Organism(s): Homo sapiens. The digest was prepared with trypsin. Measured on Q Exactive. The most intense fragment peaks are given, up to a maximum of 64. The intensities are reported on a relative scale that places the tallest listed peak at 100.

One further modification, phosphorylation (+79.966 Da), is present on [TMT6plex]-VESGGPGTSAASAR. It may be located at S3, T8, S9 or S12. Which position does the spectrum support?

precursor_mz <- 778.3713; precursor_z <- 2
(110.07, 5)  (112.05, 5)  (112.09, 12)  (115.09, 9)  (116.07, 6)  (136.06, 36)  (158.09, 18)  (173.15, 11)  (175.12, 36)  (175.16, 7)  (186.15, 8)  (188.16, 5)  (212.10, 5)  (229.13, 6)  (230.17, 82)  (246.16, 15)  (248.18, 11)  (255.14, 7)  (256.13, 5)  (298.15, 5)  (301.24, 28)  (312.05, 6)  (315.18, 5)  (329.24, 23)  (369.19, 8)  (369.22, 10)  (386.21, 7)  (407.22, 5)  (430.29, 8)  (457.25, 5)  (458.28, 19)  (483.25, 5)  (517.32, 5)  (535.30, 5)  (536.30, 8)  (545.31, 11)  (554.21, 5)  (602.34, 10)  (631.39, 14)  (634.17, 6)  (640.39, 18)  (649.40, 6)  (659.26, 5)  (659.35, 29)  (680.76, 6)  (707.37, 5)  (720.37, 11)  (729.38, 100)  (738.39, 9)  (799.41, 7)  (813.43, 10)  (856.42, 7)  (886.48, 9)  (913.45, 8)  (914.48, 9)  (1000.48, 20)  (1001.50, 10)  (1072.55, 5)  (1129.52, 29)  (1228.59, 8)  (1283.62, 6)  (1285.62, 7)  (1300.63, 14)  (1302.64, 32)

The modification is located at S12, i.e. [TMT6plex]-VESGGPGTSAAS[Phospho]AR. Agreement with b9 at 1001.50 and b10 at 1072.55 is found for S12 but not for S9. The observation of b8 at 914.48, b9 at 1001.50 and b10 at 1072.55 is consistent with S12 and inconsistent with T8. Judged by b3 at 545.31, b5 at 659.35 and b7 at 813.43, the fit is to S12 and not to S3.

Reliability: firm, 98%
Ions assigned: {"precursor-H3PO4++": 729.38, "cleaved tag": 230.17, "y1": 175.12, "y13-H3PO4": 1129.52, "b5": 659.35, "a1": 301.24, "b1": 329.24, "y12-H3PO4": 1000.48, "b2": 458.28, "y1-NH3": 158.09, "y2": 246.16, "immonium R-NH3": 112.09, "b3": 545.31, "b7": 813.43, "b9": 1001.50, "b4": 602.34, "b8": 914.48, "b6-H2O": 738.39, "a8": 886.48, "y11-H3PO4": 913.45, "a2": 430.29, "y9-H3PO4": 799.41, "y10-H3PO4": 856.42, "y4-H3PO4": 386.21, "y2-NH3": 229.13, "GGP internal": 212.10, "y3-H3PO4": 315.18, "a3": 517.32, "PGT internal": 256.13, "y5-H3PO4": 457.25, "b10": 1072.55}